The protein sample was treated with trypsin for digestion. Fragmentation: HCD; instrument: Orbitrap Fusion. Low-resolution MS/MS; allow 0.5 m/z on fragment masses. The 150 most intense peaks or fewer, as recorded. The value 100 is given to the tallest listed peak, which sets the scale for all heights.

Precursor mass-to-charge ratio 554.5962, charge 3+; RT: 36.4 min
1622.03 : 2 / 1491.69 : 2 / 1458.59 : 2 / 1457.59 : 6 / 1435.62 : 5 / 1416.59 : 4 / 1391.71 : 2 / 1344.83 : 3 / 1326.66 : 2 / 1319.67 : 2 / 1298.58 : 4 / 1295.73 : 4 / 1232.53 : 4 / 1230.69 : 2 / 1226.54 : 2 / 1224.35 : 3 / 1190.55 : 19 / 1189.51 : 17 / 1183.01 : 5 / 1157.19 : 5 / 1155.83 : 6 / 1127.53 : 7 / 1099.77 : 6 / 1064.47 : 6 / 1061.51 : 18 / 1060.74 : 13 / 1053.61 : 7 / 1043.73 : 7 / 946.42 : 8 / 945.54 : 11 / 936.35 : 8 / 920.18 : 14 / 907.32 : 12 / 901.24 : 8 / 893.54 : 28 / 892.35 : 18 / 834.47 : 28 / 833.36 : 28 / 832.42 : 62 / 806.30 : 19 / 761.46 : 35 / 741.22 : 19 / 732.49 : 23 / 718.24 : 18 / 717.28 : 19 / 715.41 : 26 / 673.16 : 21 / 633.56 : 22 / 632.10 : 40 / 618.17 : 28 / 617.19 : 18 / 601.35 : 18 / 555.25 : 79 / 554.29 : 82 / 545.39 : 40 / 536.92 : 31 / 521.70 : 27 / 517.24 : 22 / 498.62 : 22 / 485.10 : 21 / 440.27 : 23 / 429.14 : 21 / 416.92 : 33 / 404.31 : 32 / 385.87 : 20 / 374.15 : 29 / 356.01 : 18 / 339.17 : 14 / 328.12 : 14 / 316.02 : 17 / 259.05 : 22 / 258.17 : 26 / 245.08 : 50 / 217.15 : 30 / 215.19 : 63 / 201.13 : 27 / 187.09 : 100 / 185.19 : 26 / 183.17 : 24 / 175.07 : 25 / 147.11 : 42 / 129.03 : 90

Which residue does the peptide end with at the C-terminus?
K, that is, lysine.

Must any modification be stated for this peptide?
Negative.

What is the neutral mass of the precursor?
Taking the proton mass 1.00728 off the m/z and then multiplying by 3 gives 1660.767 Da.

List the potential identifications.
VDEEEDIAEDLKEK, probability 0.99

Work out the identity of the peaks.
  129.03 y1-H2O
  147.11 y1
  187.09 a2
  215.19 b2
  258.17 y2-H2O
  404.31 y3
  416.92 y7++
  440.27 y11+++
  517.24 y4
  521.70 y13+++ or y9-H2O++
  715.41 y12-H2O++
  717.28 b6
  761.46 y6
  832.42 y7
  833.36 y7 isotope
  945.54 y8
  946.42 y8 isotope
  1127.53 b10-H2O
  1189.51 y10

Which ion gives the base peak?
The identity of the m/z 187.09 peak is a2: the first 2 residues (VD), charge 1+, minus CO.

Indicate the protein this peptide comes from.
Nucleosome assembly protein 1-like 1-B (nap1l1-b, Q7ZY81), residues 137 to 150; it is shared, with other genes numbering 1.

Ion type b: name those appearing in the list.
b2 and b6.

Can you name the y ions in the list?
y1, y3, y4, y6, y7, y8, y10 and y11.